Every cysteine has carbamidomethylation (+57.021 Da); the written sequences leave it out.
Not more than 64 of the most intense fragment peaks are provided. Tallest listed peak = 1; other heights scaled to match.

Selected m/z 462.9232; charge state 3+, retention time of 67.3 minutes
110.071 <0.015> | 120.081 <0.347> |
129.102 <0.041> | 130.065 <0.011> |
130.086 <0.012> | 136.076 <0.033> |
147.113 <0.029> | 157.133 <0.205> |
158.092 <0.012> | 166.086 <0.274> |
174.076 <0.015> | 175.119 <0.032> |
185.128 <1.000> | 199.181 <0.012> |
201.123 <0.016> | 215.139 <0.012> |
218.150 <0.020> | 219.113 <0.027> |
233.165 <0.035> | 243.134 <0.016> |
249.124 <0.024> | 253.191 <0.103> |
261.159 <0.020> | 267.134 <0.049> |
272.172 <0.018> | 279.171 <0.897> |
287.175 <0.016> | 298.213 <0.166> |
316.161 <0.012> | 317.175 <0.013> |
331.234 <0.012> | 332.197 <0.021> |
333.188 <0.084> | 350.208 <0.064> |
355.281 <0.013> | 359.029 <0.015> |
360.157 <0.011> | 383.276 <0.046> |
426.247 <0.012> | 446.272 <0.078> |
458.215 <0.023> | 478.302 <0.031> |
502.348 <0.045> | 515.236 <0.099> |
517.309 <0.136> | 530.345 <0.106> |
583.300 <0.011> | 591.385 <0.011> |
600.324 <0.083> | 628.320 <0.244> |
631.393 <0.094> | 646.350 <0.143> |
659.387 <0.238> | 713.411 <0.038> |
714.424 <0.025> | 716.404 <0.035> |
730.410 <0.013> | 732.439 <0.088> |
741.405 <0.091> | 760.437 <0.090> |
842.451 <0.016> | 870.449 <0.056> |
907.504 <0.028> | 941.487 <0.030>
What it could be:
1. RWDGLLEALSAR [almost certain, 99%]
Modifications: none
Elemental formula: C61H99N19O18
Error: +4.5 ppm
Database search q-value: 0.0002
Specificity: one end was not made by the enzyme
Order taken from the database: R1-D3, S10-A11
Marked peaks:
ion	m/z
y1-NH3	158.092
y1	175.119
y3-NH3	316.161
y3	333.188
y4	446.272
b3	458.215
b4	515.236
y5	517.309
a5	600.324
b5	628.320
y6	646.350
a6	713.411
b6	741.405
a7	842.451
b7	870.449
b8	941.487

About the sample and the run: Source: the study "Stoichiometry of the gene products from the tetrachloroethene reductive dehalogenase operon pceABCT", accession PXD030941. The protease here was trypsin. The measurements were made on Orbitrap Exploris 480.